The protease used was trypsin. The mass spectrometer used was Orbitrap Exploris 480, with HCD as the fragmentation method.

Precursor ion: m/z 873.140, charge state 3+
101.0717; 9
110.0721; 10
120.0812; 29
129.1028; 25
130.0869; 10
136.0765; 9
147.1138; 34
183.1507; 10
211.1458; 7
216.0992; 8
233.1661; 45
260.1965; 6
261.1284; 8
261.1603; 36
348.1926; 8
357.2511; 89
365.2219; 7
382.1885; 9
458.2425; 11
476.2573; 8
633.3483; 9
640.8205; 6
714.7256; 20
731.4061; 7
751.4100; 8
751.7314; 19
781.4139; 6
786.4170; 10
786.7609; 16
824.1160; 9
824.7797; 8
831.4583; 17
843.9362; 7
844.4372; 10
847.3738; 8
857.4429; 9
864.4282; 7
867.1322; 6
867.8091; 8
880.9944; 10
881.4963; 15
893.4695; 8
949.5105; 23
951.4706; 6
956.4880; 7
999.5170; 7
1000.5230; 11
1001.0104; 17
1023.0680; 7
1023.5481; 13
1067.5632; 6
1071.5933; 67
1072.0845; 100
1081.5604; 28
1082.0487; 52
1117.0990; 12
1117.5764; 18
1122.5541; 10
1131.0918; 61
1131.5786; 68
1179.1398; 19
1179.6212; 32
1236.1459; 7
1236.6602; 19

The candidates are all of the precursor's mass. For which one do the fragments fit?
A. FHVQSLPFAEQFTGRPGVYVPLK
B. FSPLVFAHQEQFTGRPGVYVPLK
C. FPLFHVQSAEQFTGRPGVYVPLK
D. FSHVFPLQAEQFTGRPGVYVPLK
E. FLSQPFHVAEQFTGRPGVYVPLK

E
Matched ions (b and y): 10 for A, 8 for B, 10 for C, 10 for D and 19 for E.

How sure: 0.99
Marked peaks: 147.1138 is y1, 260.1965 is y2, 357.2511 is y3, 731.4061 is y13^2+, 831.4583 is y15^2+, 880.9944 is y16^2+, 949.5105 is y17^2+, 1023.0680 is y18^2+, 1071.5933 is y19^2+, 1179.1398 is y21^2+, 824.1160 is y22^3+, 261.1603 is b2, 348.1926 is b3, 476.2573 is b4, 857.4429 is b7, 956.4880 is b8, 1081.5604 is b19^2+, 1131.0918 is b20^2+, 1179.6212 is b21^2+, 1236.1459 is b22^2+, 129.1028 is y1-18, 130.0869 is y1-17, 458.2425 is b4-18, 864.4282 is b15-18^2+, 1122.5541 is b20-17^2+, 233.1661 is a2, 867.1322 is prec-18^3+, 183.1507 is int. PL-28, 211.1458 is int. PL, 216.0992 is int. SQ, 382.1885 is int. PFH, 101.0717 is immonium Q, 110.0721 is immonium H, 120.0812 is immonium F, 136.0765 is immonium Y, 881.4963 is y16^2+ M+1